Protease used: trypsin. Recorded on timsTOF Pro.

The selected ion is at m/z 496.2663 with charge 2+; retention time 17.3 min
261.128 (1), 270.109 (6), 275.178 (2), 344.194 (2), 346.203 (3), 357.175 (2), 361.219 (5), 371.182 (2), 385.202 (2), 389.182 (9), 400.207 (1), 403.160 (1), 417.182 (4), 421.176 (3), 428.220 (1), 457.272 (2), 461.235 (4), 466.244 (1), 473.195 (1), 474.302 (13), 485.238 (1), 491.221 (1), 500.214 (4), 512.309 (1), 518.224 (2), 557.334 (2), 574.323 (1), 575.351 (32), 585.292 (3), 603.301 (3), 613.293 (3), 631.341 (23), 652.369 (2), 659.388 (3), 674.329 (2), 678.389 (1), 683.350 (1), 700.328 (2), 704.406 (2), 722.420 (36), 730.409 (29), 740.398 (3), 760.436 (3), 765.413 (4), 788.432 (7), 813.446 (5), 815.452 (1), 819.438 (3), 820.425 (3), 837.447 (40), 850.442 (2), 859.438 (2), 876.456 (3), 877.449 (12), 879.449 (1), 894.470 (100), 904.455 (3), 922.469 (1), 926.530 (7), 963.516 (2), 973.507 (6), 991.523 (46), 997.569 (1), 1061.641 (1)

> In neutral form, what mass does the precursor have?
990.518 Da, calculated as (m/z − 1.00728) × 2.

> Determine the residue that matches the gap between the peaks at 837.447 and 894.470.
Observed 57.023, residue mass 57.021, matched to glycine (G).

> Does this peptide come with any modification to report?
None to report.

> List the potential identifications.
#1 PGDFTLSVR | almost certain

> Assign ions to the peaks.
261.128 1 unknown
270.109 6 b3
275.178 2 unknown
344.194 2 y3-NH3
346.203 3 unknown
357.175 2 unknown
361.219 5 y3
371.182 2 unknown
385.202 2 unknown
389.182 9 a4
400.207 1 unknown
403.160 1 unknown
417.182 4 b4
421.176 3 unknown
428.220 1 unknown
457.272 2 y4-NH3
461.235 4 unknown
466.244 1 unknown
473.195 1 unknown
474.302 13 y4
485.238 1 unknown
491.221 1 unknown
500.214 4 b5-H2O
512.309 1 unknown
518.224 2 b5
557.334 2 y5-H2O
574.323 1 unknown
575.351 32 y5
585.292 3 unknown
603.301 3 unknown
613.293 3 b6-H2O
631.341 23 unknown
652.369 2 unknown
659.388 3 unknown
674.329 2 unknown
678.389 1 unknown
683.350 1 unknown
700.328 2 b7-H2O
704.406 2 y6-H2O
722.420 36 y6
730.409 29 unknown
740.398 3 unknown
760.436 3 unknown
765.413 4 unknown
788.432 7 unknown
813.446 5 unknown
815.452 1 unknown
819.438 3 y7-H2O
820.425 3 y7-NH3
837.447 40 y7
850.442 2 unknown
859.438 2 unknown
876.456 3 y8-H2O
877.449 12 y8-NH3
879.449 1 unknown
894.470 100 y8
904.455 3 unknown
922.469 1 unknown
926.530 7 unknown
963.516 2 unknown
973.507 6 unknown
991.523 46 parent
997.569 1 unknown
1061.641 1 unknown